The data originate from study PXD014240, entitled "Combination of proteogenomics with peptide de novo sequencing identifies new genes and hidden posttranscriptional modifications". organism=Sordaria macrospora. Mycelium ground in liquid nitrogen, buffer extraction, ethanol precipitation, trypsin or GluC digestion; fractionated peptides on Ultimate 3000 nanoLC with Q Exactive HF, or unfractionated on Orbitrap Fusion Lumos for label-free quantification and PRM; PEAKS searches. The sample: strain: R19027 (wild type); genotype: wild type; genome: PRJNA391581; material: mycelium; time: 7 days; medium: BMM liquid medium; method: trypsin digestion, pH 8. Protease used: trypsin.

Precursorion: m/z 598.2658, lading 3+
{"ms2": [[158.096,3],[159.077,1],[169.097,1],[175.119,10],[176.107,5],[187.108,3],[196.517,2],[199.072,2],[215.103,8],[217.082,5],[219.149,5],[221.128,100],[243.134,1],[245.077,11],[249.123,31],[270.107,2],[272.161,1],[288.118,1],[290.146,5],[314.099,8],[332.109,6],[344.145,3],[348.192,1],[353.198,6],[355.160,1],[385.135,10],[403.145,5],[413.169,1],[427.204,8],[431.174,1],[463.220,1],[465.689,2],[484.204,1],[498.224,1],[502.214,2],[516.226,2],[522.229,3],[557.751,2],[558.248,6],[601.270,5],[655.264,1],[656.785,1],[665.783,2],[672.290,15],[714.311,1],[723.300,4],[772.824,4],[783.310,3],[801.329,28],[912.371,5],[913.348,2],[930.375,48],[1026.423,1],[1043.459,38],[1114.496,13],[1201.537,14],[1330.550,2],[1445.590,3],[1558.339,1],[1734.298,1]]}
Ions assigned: 175.119: y(1) +R, 290.146: y(2) +D, 427.204: y(3) +H, 558.248: y(4) +M, 672.290: y(5) +N, 801.329: y(6) +E, 930.375: y(7) +E, 465.689: y(7)²⁺, 1043.459: y(8) +L, 522.229: y(8)²⁺, 1114.496: y(9) +A, 557.751: y(9)²⁺, 1201.537: y(10) +S, 601.270: y(10)²⁺, 1330.550: y(11) +E, 665.783: y(11)²⁺, 1445.590: y(12) +D, 723.300: y(12)²⁺, 772.824: y(13)²⁺ +V, 249.123: b(2) +TF, 348.192: b(3) +V, 463.220: b(4) +D, 655.264: y(5)-NH3, 783.310: y(6)-H2O, 912.371: y(7)-H2O, 913.348: y(7)-NH3, 1026.423: y(8)-NH3, 656.785: y(11)-H2O²⁺, 221.128: a(2), 159.077: internal SA, 187.108: internal VD-CO, 199.072: internal ES-H2O, 215.103: internal VD, 217.082: internal ES, 243.134: internal LE, 245.077: internal DE, 270.107: internal ESA-H2O, 272.161: internal SAL, 288.118: internal ESA, 314.099: internal DES-H2O, 332.109: internal DES, 344.145: internal VDE, 403.145: internal DESA, 431.174: internal VDES
Potential peptides:
#1 TFVDESALEENMHDR 99%
Calculated monoisotopic mass: 1791.7734 Da
Explained intensity: 91%
Backbone bonds with an ion: 13 of 14
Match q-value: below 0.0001
Protein: non-specific serine/threonine protein kinase (SMACR_02921, A0A8S8ZXD3)
Residues: 633-647
Termini: one end was not made by the enzyme